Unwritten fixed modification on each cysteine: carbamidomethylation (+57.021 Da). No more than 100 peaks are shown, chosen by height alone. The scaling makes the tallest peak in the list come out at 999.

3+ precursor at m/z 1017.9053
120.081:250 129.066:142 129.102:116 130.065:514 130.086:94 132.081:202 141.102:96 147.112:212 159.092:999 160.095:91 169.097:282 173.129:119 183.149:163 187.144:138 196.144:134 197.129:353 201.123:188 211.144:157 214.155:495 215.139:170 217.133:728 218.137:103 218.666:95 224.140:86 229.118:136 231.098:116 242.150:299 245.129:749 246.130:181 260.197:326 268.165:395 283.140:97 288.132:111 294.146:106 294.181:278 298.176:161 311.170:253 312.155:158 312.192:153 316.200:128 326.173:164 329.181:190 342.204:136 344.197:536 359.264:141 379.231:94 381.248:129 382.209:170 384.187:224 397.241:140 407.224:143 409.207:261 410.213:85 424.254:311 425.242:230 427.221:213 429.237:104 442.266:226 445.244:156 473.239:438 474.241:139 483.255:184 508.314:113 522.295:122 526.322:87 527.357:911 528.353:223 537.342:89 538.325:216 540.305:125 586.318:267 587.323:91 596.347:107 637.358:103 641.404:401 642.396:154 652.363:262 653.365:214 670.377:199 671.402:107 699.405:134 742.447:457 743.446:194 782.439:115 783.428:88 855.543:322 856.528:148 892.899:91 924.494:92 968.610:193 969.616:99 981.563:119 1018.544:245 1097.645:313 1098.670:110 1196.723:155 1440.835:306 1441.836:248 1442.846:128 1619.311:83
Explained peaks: 147.112 y1+ +K, 260.197 y2+ +L, 359.264 y3+ +V, 527.357 y5+ +PA, 641.404 y6+ +N, 742.447 y7+ +T, 855.543 y8+ +L, 968.610 y9+ +L, 1097.645 y10+ +E, 1196.723 y11+ +V, 1440.835 y13+ +PF, 242.150 b2+ +QI, 329.181 b3+ +S, 442.266 b4+ +L, 670.377 b6+ +ID, 981.563 b9+ +PLT, 129.102 y1-H2O+, 130.086 y1-NH3+, 224.140 b2-H2O+, 311.170 b3-H2O+, 312.155 b3-NH3+, 424.254 b4-H2O+, 425.242 b4-NH3+, 537.342 b5-H2O+, 538.325 b5-NH3+, 652.363 b6-H2O+, 214.155 a2+, 141.102 int(PA-CO), 169.097 int(PA), 173.129 int(IS-CO), 183.149 int(PL-CO), 187.144 int(LT-CO), 197.129 int(LT-H2O), 201.123 int(IS), 211.144 int(PL), 215.139 int(LT), 217.133 int(PF-CO), 229.118 int(ID), 231.098 int(TE), 245.129 int(PF), 268.165 int(PAV), 283.140 int(NPA), 288.132 int(WT), 294.181 int(PLT-H2O), 312.192 int(PLT), 326.173 int(IDP), 342.204 int(LID), 344.197 int(PFV), 381.248 int(PAVL), 382.209 int(NPAV), 384.187 int(TNPA), 427.221 int(DPLT), 429.237 int(SLID), 445.244 int(TPFV), 473.239 int(PFVE), 526.322 int(PLTIT), 699.405 int(PFVELL), 120.081 immonium F, 159.092 immonium W, 160.095 immonium W M+1, 218.137 int(PF-CO) M+1, 246.130 int(PF) M+1, 474.241 int(PFVE) M+1, 653.365 b6-H2O+ M+1, 743.446 y7+ M+1, 969.616 y9+ M+1, 1441.836 y13+ M+1, 1442.846 y13+ M+2
What it could be:
* QISLIDPLTITEWTPFVELLTNPAVLK [secure]
Modified residues: none; Chemical formula: C144H231N31O41; Bond coverage: 16 of 26; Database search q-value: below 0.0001; Protein match: Ribonuclease D (rnd, B4EVV4); Residues: 51-77; Taxon: Proteus mirabilis; Precursor neutral mass: 3050.694 Da

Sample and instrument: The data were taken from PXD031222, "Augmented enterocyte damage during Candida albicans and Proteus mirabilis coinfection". Organisms in this study: Candida albicans and Proteus mirabilis HI4320. Protein digestion was performed with trypsin. Run on Q Exactive HF.